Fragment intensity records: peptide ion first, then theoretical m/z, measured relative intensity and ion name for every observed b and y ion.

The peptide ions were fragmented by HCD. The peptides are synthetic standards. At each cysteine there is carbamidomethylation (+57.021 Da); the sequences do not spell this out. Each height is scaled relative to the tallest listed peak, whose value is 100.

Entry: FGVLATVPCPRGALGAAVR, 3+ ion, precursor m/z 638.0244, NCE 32
1) 175.119/10 y_1
2) 205.097/27 b_2
3) 304.166/31 b_3
4) 417.250/3 b_4
5) 473.283/1 y_5
6) 484.293/3 y_10++
7) 488.287/2 b_5
8) 564.309/2 y_11++
9) 589.334/1 b_6
10) 612.835/63 y_12++
11) 662.369/21 y_13++
12) 712.893/79 y_14++
13) 748.412/100 y_15++
14) 748.906/96 b_15++
15) 804.954/72 y_16++
16) 854.488/4 y_17++
17) 882.999/11 y_18++

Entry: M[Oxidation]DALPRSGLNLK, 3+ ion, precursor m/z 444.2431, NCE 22
1) 147.113/4 y_1
2) 260.197/1 y_2
3) 263.070/13 b_2
4) 334.107/8 b_3
5) 374.240/1 y_3
6) 394.243/2 y_7++
7) 442.769/100 y_8++
8) 447.191/2 b_4
9) 479.245/1 b_9++
10) 499.311/28 y_9++
11) 534.830/59 y_10++
12) 544.345/1 y_5
13) 592.343/46 y_11++
14) 631.377/1 y_6
15) 884.531/1 y_8
16) 1071.525/1 b_10

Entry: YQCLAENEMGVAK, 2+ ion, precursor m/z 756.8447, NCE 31
1) 147.113/10 y_1
2) 218.150/20 y_2
3) 292.129/83 b_2
4) 317.218/4 y_3
5) 374.240/23 y_4
6) 452.160/47 b_3
7) 505.280/19 y_5
8) 611.284/10 y_11++
9) 634.323/9 y_6
10) 675.313/3 y_12++
11) 748.366/38 y_7
12) 877.408/34 y_8
13) 948.445/90 y_9
14) 1061.530/44 y_10
15) 1221.560/100 y_11

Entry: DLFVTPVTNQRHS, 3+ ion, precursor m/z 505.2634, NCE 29
1) 106.050/6 y_1
2) 229.118/34 b_2
3) 243.109/2 y_2
4) 371.683/2 y_6++
5) 376.187/13 b_3
6) 399.210/2 y_3
7) 421.217/3 y_7++
8) 469.744/100 y_8++
9) 475.255/3 b_4
10) 520.268/85 y_9++
11) 527.268/2 y_4
12) 569.802/24 y_10++
13) 576.303/1 b_5
14) 641.311/4 y_5
15) 643.336/39 y_11++
16) 704.870/1 b_12++
17) 742.359/13 y_6
18) 841.427/4 y_7
19) 938.480/19 y_8
20) 1039.528/5 y_9

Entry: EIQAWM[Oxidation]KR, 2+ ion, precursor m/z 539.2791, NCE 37
1) 175.119/77 y_1
2) 243.134/19 b_2
3) 303.214/40 y_2
4) 318.668/9 y_4++
5) 354.187/23 y_5++
6) 371.193/19 b_3
7) 418.216/12 y_6++
8) 442.230/5 b_4
9) 450.249/39 y_3
10) 474.758/9 y_7++
11) 636.329/71 y_4
12) 707.366/100 y_5
13) 835.424/71 y_6

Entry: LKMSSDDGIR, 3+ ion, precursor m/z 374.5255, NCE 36
1) 175.119/100 y_1
2) 242.186/11 b_2
3) 288.203/8 y_2
4) 345.224/73 y_3
5) 373.227/1 b_3
6) 460.251/19 y_4
7) 460.259/19 b_4
8) 575.278/7 y_5
9) 662.310/2 y_6
10) 662.318/2 b_6
11) 749.342/7 y_7
12) 880.383/3 y_8

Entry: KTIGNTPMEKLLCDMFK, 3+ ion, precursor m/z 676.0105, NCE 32
1) 147.113/80 y_1
2) 172.121/2 b_3++
3) 230.150/28 b_2
4) 294.181/74 y_2
5) 343.234/11 b_3
6) 356.703/7 b_7++
7) 400.255/5 b_4
8) 425.222/57 y_3
9) 514.298/12 b_5
10) 527.775/20 y_8++
11) 550.792/5 b_10++
12) 592.296/10 y_9++
13) 607.334/27 b_11++
14) 615.346/52 b_6
15) 657.816/4 y_10++
16) 663.876/7 b_12++
17) 700.279/81 y_5
18) 706.343/63 y_11++
19) 712.399/9 b_7
20) 756.867/16 y_12++
21) 801.405/30 b_14++
22) 813.363/100 y_6
23) 813.888/9 y_13++
24) 842.399/81 y_14++
25) 898.941/84 y_15++
26) 926.447/90 y_7
27) 940.459/18 b_16++
28) 949.465/85 y_16++
29) 972.482/40 b_9
30) 1054.542/28 y_8
31) 1100.577/13 b_10
32) 1183.585/23 y_9
33) 1314.625/9 y_10
34) 1411.678/36 y_11
35) 1683.790/4 y_14

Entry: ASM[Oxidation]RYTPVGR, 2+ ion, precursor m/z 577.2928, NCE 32
1) 159.076/14 b_2
2) 175.119/88 y_1
3) 424.741/18 y_7++
4) 428.262/100 y_4
5) 498.258/21 y_8++
6) 529.309/42 y_5
7) 692.373/66 y_6
8) 726.324/22 b_6

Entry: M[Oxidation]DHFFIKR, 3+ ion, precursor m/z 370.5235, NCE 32
1) 152.111/1 y_2++
2) 175.119/78 y_1
3) 208.653/5 y_3++
4) 282.187/8 y_4++
5) 303.214/100 y_2
6) 355.721/10 y_5++
7) 400.129/4 b_3
8) 416.298/59 y_3
9) 424.250/18 y_6++
10) 481.764/5 y_7++
11) 547.197/4 b_4
12) 563.366/42 y_4
13) 694.265/1 b_5
14) 710.435/33 y_5

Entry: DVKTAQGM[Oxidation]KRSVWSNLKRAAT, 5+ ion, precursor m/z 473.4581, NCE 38
1) 120.066/50 y_1
2) 191.103/4 y_2
3) 215.103/18 b_2
4) 258.145/4 b_5++
5) 273.672/5 y_5++
6) 330.214/16 y_6++
7) 343.198/8 b_3
8) 387.235/11 y_7++
9) 418.241/49 y_4
10) 430.751/18 y_8++
11) 444.245/28 b_4
12) 463.597/6 y_12+++
13) 506.295/6 y_13+++
14) 515.282/20 b_5
15) 523.791/18 y_9++
16) 546.336/100 y_5
17) 573.325/7 y_10++
18) 574.314/21 y_15+++
19) 616.841/5 y_11++
20) 617.000/7 y_16+++
21) 640.679/22 y_17+++
22) 659.420/44 y_6
23) 674.362/16 y_18+++
24) 758.939/7 y_13++
25) 773.463/32 y_7
26) 860.495/48 y_8
27) 860.967/13 y_15++
28) 1046.574/15 y_9

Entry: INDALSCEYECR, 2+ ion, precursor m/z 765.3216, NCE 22
1) 175.119/4 y_1
2) 228.134/15 b_2
3) 335.150/11 y_2
4) 343.161/19 b_3
5) 414.198/47 b_4
6) 464.192/14 y_3
7) 502.184/1 y_7++
8) 527.282/23 b_5
9) 558.726/2 y_8++
10) 614.314/5 b_6
11) 627.255/13 y_4
12) 651.758/4 y_10++
13) 708.780/12 y_11++
14) 756.298/37 y_5
15) 774.345/2 b_7
16) 903.388/4 b_8
17) 916.329/30 y_6
18) 1003.361/100 y_7
19) 1066.451/3 b_9
20) 1116.445/35 y_8
21) 1187.482/13 y_9
22) 1195.494/3 b_10
23) 1302.509/25 y_10
24) 1355.524/2 b_11
25) 1416.552/4 y_11

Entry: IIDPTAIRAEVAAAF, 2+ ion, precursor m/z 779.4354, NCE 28
1) 166.086/88 y_1
2) 227.175/74 b_2
3) 237.123/100 y_2
4) 308.160/16 y_3
5) 342.202/87 b_3
6) 379.198/15 y_4
7) 439.255/2 b_4
8) 478.266/4 y_5
9) 540.303/2 b_5
10) 540.806/10 b_10++
11) 560.311/4 y_11++
12) 590.340/21 b_11++
13) 608.838/30 y_12++
14) 611.340/20 b_6
15) 625.859/47 b_12++
16) 661.377/53 b_13++
17) 666.351/2 y_13++
18) 696.896/23 b_14++
19) 724.424/5 b_7
20) 834.447/13 y_8
21) 880.525/6 b_8
22) 947.531/15 y_9
23) 951.562/5 b_9
24) 1018.568/10 y_10
25) 1080.605/20 b_10
26) 1119.616/9 y_11
27) 1179.673/32 b_11
28) 1216.668/91 y_12
29) 1250.710/40 b_12
30) 1321.747/50 b_13
31) 1331.695/94 y_13
32) 1392.785/16 b_14
33) 1444.779/3 y_14

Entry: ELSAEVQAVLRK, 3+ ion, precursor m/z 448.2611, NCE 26
1) 147.113/1 y_1
2) 208.653/1 y_3++
3) 243.134/3 b_2
4) 258.187/1 y_4++
5) 293.705/2 y_5++
6) 303.214/2 y_2
7) 330.166/1 b_3
8) 357.735/4 y_6++
9) 401.203/1 b_4
10) 407.269/17 y_7++
11) 416.298/5 y_3
12) 471.790/41 y_8++
13) 507.309/33 y_9++
14) 515.366/6 y_4
15) 530.246/1 b_5
16) 550.825/100 y_10++
17) 586.404/13 y_5
18) 607.367/3 y_11++
19) 629.314/1 b_6
20) 714.462/11 y_6
21) 813.531/3 y_7
22) 942.573/2 y_8